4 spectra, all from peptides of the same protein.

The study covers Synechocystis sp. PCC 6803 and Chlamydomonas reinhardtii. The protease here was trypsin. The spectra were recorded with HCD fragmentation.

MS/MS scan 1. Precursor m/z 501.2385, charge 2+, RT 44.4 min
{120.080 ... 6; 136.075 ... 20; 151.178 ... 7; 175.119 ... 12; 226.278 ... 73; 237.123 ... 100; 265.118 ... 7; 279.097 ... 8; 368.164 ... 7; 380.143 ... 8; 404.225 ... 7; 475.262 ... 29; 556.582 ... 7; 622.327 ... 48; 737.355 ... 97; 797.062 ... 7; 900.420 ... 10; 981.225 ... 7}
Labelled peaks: 120.080 [immonium F], 136.075 [immonium Y], 175.119 [y1+], 237.123 [a2+], 265.118 [b2+], 279.097 [internal YD], 380.143 [b3+], 404.225 [y3+], 475.262 [y4+], 622.327 [y5+], 737.355 [y6+], 900.420 [y7+]
Call: TYDFATQR
Conf.: secure, 99%

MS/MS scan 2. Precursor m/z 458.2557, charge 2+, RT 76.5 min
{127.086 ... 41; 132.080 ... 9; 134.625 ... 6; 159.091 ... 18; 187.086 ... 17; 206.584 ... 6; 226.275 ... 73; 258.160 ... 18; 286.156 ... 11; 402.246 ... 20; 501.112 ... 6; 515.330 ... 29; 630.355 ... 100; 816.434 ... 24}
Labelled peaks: 159.091 [immonium W], 258.160 [a2+], 286.156 [b2+], 402.246 [y4+], 515.330 [y5+], 630.355 [y6+], 816.434 [y7+]
Call: VWDIGGLR
Conf.: secure, 99%

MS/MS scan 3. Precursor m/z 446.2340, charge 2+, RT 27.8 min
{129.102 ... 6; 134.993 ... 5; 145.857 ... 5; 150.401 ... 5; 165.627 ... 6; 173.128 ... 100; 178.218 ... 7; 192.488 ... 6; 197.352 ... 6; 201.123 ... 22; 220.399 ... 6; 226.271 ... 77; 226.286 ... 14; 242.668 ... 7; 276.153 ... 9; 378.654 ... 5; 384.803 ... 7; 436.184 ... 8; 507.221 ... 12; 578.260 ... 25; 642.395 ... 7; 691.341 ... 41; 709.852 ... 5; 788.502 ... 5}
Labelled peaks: 129.102 [y1-H2O+], 173.128 [a2+], 201.123 [b2+], 276.153 [y2+], 436.184 [y3+], 507.221 [y4+], 578.260 [y5+], 691.341 [y6+]
Call: TVLAAC[Carbamidomethyl]EK
Conf.: secure, 99%

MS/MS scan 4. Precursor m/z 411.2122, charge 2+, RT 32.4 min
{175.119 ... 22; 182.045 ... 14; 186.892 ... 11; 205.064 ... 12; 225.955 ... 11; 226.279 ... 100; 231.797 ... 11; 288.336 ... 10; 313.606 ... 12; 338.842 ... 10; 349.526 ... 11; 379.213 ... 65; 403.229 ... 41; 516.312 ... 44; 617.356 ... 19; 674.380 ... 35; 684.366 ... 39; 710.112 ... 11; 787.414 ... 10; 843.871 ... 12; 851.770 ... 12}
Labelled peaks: 175.119 [y1+], 205.064 [b2+], 379.213 [prec-CH4SO++], 403.229 [y3+], 516.312 [y4+], 617.356 [y5+], 674.380 [y6+]
Call: M[Oxidation]GTLIDR
Conf.: secure, 99%

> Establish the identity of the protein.
Coatomer subunit alpha (CHLRE_13g565850v5, A0A2K3CZA0, Chlamydomonas reinhardtii).

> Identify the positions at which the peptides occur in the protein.
MGTLIDR (40-46), VWDIGGLR (161-168), TYDFATQR (343-350), TVLAACEK (1163-1170).

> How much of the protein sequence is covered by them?
Coverage = 31/1245 residues = 2%.